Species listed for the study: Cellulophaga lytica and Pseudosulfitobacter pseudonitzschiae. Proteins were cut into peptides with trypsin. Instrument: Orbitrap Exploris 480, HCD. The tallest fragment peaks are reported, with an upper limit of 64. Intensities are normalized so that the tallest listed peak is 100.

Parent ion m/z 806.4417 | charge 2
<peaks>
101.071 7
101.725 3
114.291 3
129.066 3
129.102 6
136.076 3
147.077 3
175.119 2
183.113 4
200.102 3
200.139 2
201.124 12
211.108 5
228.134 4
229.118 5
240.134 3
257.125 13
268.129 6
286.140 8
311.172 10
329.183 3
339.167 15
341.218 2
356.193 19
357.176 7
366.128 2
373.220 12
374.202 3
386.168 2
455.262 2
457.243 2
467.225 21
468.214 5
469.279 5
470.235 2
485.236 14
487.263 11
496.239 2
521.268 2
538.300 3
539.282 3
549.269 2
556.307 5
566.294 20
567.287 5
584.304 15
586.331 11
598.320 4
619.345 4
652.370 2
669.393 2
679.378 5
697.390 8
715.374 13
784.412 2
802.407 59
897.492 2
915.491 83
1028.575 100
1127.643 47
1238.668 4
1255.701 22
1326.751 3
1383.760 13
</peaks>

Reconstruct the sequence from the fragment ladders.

Neutral mass 1610.869 Da (precursor m/z 806.4417, 2+).

Starting from water plus a proton (19.018), the y series reads from the C-terminus:
y1 175.119: +156.101 = R
y3 373.220: +198.101 = possibly P + T (order not shown)
y4 487.263: +114.043 = N
y5 586.331: +99.068 = V
y6 715.374: +129.043 = E
y7 802.407: +87.033 = S
y8 915.491: +113.084 = L/I
y9 1028.575: +113.084 = L/I
y10 1127.643: +99.068 = V
y11 1255.701: +128.058 = Q
y? 1383.760: +128.059 = possibly Q, or A + G (order not shown)
Mass difference, last y ion to MH+: 228.12 = possibly D + L/I, or E + V (order not shown)

b ladder, read from the N-terminal end, beginning with a proton (1.007):
b2 229.118: +228.111 = possibly D + L/I, or E + V, or M + P (order not shown)
b3 286.140: +57.022 = G
b4 357.176: +71.036 = A
b5 485.236: +128.060 = Q
b6 584.304: +99.068 = V
b7 697.390: +113.086 = L/I

That gives (228.111 Da)GAQVLLSEVN(198.101 Da)R; these steps do not settle the rest. L is written for L/I.

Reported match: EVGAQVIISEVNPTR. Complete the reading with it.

Gap 228.111 -> EV (228.111)
Gap 198.101 -> PT (198.100)
Whole peptide: calculated 1610.863 Da, measured 1610.869.

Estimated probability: 99%
Peak identities: 101.071 [Imm-Q], 129.066 [int. GA], 175.119 [y1], 200.102 [int. AQ], 200.139 [int. QV-CO], 201.124 [a2], 211.108 [b2-H2O], 228.134 [int. QV], 229.118 [b2], 257.125 [int. GAQ], 268.129 [b3-H2O], 286.140 [b3], 311.172 [int. VNP], 329.183 [a4], 339.167 [b4-H2O], 341.218 [int. QVI], 356.193 [y3-NH3], 357.176 [b4], 373.220 [y3], 457.243 [a5], 467.225 [b5-H2O], 468.214 [b5-NH3], 470.235 [y4-NH3], 485.236 [b5], 487.263 [y4], 556.307 [a6], 566.294 [b6-H2O], 584.304 [b6], 586.331 [y5], 619.345 [y11-H2O++], 669.393 [a7], 679.378 [b7-H2O], 697.390 [b7], 715.374 [y6], 802.407 [y7], 915.491 [y8], 1028.575 [y9], 1127.643 [y10], 1238.668 [y11-NH3], 1255.701 [y11], 1383.760 [y13]